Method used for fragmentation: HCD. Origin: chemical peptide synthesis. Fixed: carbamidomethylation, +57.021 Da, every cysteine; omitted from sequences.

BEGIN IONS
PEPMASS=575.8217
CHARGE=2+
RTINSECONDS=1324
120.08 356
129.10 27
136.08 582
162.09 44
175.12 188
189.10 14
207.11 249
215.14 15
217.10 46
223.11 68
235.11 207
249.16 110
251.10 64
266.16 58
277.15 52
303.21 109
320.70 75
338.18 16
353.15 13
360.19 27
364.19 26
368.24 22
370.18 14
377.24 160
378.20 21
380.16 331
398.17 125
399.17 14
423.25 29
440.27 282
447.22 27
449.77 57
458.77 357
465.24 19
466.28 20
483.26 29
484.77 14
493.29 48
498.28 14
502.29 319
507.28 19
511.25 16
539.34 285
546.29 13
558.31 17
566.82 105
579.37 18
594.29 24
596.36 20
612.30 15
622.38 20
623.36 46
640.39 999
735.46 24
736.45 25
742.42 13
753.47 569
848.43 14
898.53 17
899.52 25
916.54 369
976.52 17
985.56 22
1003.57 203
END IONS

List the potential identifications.
FSYLTVHKR 0.99

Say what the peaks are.
640.39 y5; 136.08 imm Y; 753.47 y6; 916.54 y7; 458.77 y7++; 120.08 imm F; 380.16 b3-H2O; 502.29 y8++; 539.34 y4; 440.27 y3; 207.11 a2; 235.11 b2; 1003.57 y8; 175.12 y1; 377.24 y6++; 398.17 b3; 249.16 YL-CO internal; 303.21 y2; 566.82 parent-H2O++; 320.70 y5++; 223.11 SY-CO internal; 251.10 SY internal; 266.16 HK internal; 449.77 y7-H2O++; 277.15 YL internal; 493.29 y8-H2O++; 623.36 y5-NH3; 217.10 b2-H2O; 483.26 a4; 423.25 y3-NH3; 360.19 YLT-H2O internal; 364.19 SYL internal; 736.45 y6-NH3; 899.52 y7-NH3; 594.29 b5-H2O; 735.46 y6-H2O; 985.56 y8-H2O; 368.24 y6-H2O++; 378.20 YLT internal; 622.38 y5-H2O; 465.24 SYLT internal; 976.52 b8; 898.53 y7-H2O; 511.25 b4; 338.18 TVH internal; 215.14 LT internal; 612.30 b5; 370.18 a3; 848.43 b7

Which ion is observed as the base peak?
m/z 640.39 represents y5, namely the last 5 residues (TVHKR), charge 1+.

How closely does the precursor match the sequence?
Computed m/z 575.8220, giving -0.5 ppm error.

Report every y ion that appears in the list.
y1, y2, y3, y4, y5, y6, y7 and y8.

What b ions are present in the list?
b2, b3, b4, b5, b7 and b8.